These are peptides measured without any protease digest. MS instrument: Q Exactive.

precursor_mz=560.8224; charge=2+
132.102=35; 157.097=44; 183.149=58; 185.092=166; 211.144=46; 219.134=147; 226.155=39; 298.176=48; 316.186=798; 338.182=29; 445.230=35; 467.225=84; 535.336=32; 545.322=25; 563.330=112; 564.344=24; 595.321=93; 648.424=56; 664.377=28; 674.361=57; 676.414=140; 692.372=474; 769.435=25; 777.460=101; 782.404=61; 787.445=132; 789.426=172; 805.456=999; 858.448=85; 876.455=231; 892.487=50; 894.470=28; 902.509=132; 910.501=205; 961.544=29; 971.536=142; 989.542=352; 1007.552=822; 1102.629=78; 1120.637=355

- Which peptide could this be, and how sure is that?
  LPKSHLEPSL
Est. probability: 99%
Also possible: -

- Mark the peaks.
    132.102 y1
  157.097 internal PS-CO
  183.149 a2
  185.092 internal PS
  211.144 b2
  219.134 y2
  226.155 internal PK
  298.176 y3-H2O
  316.186 y3
  338.182 internal SHL
  445.230 y4
  467.225 internal SHLE
  535.336 a5
  545.322 b5-H2O
  563.330 b5
  648.424 a6
  676.414 b6
  692.372 internal PKSHLE
  777.460 a7
  782.404 y7
  787.445 b7-H2O
  805.456 b7
  892.487 y8-H2O
  902.509 b8
  910.501 y8
  961.544 a9
  971.536 b9-H2O
  989.542 b9
  1007.552 y9
  1120.637 parent

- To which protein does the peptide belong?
  3'-5' RNA nuclease TATDN2 (TATDN2, Q93075), residues 482 to 491.

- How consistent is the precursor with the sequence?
  Calculated m/z 560.8217 implies an error of +1.3 ppm.